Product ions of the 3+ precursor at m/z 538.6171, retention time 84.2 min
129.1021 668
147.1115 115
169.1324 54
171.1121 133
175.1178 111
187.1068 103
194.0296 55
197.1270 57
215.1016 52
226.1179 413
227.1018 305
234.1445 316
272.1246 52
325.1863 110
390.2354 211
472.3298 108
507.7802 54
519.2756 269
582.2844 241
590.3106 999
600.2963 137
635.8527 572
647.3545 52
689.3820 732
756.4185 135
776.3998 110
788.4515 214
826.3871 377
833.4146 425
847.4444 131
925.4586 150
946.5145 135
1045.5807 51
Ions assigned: 147.1115 y1 +K | 234.1445 y2 +S | 390.2354 y4 +GV | 519.2756 y5 +E | 590.3106 y6 +A | 689.3820 y7 +V | 788.4515 y8 +V | 507.7802 y10++ +PQ[+0.9840] | 600.2963 b6 | 826.3871 b8 +PQ[+0.9840] | 925.4586 b9 +V | 129.1021 y1-H2O | 187.1068 y4-NH3++ | 582.2844 b6-H2O | 171.1121 VA internal | 215.1016 VD internal | 226.1179 GAP internal | 227.1018 PQ[+0.9840] internal | 272.1246 VDG internal
Candidates:
1) EKVDGAPQ[+0.9840]VVAEGVSK (probable)
Mods: deamidation on Q8
Molecular formula: C69H116N18O26
Backbone bonds with an ion: 8 of 15
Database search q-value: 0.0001
Species: Pseudomonas putida
Precursor neutral mass: 1612.829 Da
Residues the ladder does not order: E1-A6, P7-Q8, G13-V14

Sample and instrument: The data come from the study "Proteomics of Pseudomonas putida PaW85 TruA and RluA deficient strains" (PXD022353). The analysed material came from Pseudomonas putida KT2440. Conditions of this sample: strain: PaW85 (KT2440 isogenic); material: whole cells; genotype: truA deletion; medium: M9 glucose + casamino acids; time: mid-log phase. Enzyme: trypsin. Measurements were performed with LTQ Orbitrap XL as the instrument.